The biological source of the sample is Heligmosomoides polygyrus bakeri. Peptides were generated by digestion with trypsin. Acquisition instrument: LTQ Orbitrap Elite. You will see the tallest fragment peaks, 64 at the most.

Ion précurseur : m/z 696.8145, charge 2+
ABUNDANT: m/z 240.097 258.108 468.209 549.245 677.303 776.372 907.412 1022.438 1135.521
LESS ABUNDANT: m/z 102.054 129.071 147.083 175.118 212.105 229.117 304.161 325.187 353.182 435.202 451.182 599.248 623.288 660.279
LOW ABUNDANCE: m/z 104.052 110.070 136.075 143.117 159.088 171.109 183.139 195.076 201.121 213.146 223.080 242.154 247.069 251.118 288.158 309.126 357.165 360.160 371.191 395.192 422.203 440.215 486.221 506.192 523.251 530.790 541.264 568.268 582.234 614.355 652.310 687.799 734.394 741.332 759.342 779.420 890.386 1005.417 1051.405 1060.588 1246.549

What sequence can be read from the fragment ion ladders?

Neutral mass 1391.614 Da (precursor m/z 696.8145, 2+).

y-ion series, C-terminus onward, starting at 19.018 (water plus a proton):
y1 175.118: +156.100 = R
y2 304.161: +129.043 = E
y3 435.202: +131.041 = M
y4 549.245: +114.043 = N
y5 677.303: +128.058 = Q
y6 776.372: +99.069 = V
y7 907.412: +131.040 = M
y8 1022.438: +115.026 = D
y9 1135.521: +113.083 = L/I
The last y ion falls 257.10 short of MH+, which corresponds to a gap, perhaps A + W, or E + Q

The b series is read from the N-terminus and starts from a proton (1.007):
b2 258.108: +257.101 = a gap, perhaps A + W, or E + Q
b3 371.191: +113.083 = L/I
b4 486.221: +115.030 = D

These steps get as far as [257.101 Da]LDMVQNMER, leaving the gaps open. Each L may be isoleucine.

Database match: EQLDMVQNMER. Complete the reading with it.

Gap 257.101 -> EQ (257.101)
Its calculated mass is 1391.617 Da, and the precursor gives 1391.614.

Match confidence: confident, 99%
Fragment annotation: 102.054 -> a1 | 104.052 -> imm. M | 175.118 -> y1 | 201.121 -> internal-LD-CO | 229.117 -> internal-LD | 240.097 -> b2-H2O | 258.108 -> b2 | 304.161 -> y2 | 353.182 -> b3-H2O | 360.160 -> internal-LDM | 371.191 -> b3 | 435.202 -> y3 | 468.209 -> b4-H2O | 486.221 -> b4 | 549.245 -> y4 | 568.268 -> y9 2+ | 599.248 -> b5-H2O | 623.288 -> y10-H2O 2+ | 660.279 -> y5-NH3 | 677.303 -> y5 | 759.342 -> y6-NH3 | 776.372 -> y6 | 890.386 -> y7-NH3 | 907.412 -> y7 | 1005.417 -> y8-NH3 | 1022.438 -> y8 | 1135.521 -> y9 | 1246.549 -> y10-NH3